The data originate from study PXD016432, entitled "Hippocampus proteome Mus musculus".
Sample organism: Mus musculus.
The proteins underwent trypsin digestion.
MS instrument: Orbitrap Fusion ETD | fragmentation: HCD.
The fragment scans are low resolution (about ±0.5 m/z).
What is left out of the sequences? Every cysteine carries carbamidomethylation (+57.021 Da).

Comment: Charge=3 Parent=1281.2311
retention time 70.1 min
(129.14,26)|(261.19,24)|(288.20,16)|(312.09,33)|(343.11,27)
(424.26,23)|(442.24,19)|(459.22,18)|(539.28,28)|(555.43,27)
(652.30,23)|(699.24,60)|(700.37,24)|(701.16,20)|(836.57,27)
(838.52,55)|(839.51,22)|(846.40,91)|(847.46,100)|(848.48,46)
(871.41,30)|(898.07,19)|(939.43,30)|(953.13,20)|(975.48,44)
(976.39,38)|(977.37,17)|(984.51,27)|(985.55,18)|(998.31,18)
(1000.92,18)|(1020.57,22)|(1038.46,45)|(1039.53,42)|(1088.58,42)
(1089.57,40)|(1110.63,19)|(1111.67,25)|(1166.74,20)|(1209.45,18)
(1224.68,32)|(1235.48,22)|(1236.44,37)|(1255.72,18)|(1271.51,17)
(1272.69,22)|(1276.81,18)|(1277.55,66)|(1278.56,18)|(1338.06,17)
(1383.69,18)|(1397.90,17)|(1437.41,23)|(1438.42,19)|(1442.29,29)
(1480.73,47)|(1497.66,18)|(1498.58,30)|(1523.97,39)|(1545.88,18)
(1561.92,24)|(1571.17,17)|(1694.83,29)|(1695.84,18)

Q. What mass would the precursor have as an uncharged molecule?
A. 3840.671 Da, where the mass equals 3 times (m/z − 1.00728).

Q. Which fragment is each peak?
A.
261.19,y2+
424.26,y3+
539.28,y4+
699.24,y5+
846.40,y6+
975.48,y7+
1088.58,y8+
1235.48,y9+
1497.66,y11+
847.46,y13++
898.07,y14++
652.30,b6+
838.52,b7+
939.43,b8+
1038.46,b9+
836.57,b16++
1498.58,b28++
129.14,y1-H2O+
343.11,b4-H2O+
1020.57,b9-H2O+
700.37,y5+ M+1
839.51,b7+ M+1

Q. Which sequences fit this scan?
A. DSTGKYWTVGSDSSVTSSSDTPVDFFLEFCDYNK (0.99)

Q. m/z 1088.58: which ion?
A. Ion: y8+. m/z: 1088.58. Corresponds to the last 8 residues (LEFCDYNK), charge 1+.

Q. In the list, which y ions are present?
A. y2, y3, y4, y5, y6, y7, y8, y9, y11, y13 and y14.